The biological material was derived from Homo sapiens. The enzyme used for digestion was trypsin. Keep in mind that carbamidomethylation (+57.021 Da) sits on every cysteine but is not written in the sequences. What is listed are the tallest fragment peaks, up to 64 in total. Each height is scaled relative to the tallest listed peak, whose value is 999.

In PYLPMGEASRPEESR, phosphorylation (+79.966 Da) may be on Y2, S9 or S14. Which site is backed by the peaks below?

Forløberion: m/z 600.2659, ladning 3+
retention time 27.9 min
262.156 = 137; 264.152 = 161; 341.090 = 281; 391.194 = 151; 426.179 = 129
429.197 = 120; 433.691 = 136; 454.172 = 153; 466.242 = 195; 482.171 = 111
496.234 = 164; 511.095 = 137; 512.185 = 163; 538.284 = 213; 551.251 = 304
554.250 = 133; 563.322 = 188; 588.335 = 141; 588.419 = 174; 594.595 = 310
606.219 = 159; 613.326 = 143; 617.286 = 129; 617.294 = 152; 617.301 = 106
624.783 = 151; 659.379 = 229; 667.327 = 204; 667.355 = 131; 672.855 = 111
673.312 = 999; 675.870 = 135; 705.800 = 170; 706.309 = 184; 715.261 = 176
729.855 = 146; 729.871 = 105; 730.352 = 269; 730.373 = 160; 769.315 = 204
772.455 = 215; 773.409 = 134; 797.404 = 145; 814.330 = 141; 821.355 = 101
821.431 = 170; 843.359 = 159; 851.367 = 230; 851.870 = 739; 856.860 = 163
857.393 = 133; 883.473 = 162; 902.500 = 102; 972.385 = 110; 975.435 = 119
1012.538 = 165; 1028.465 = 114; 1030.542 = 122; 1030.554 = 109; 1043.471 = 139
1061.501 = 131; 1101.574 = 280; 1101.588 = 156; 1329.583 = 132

b2 at 341.090, y8^2 at 466.242 and y12^2 at 673.312: consistent with Y2, not with S9. Y2 fits b2 at 341.090, y12^2 at 673.312 and b13^2 at 769.315; the alternative, S14, fails to. The site of modification is Y2; the peptide is PY[Phospho]LPMGEASRPEESR.

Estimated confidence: very strong, 99%
Assignments:
* 673.312 = y12^2
* 594.595 = prec-NH3^3
* 341.090 = b2
* 851.367 = y14^2
* 769.315 = b13^2
* 466.242 = y8^2
* 454.172 = b3
* 391.194 = y3
* 624.783 = y11^2
* 729.855 = y13^2
* 1043.471 = y9-NH3
* 262.156 = y2
* 426.179 = a3
* 617.286 = y5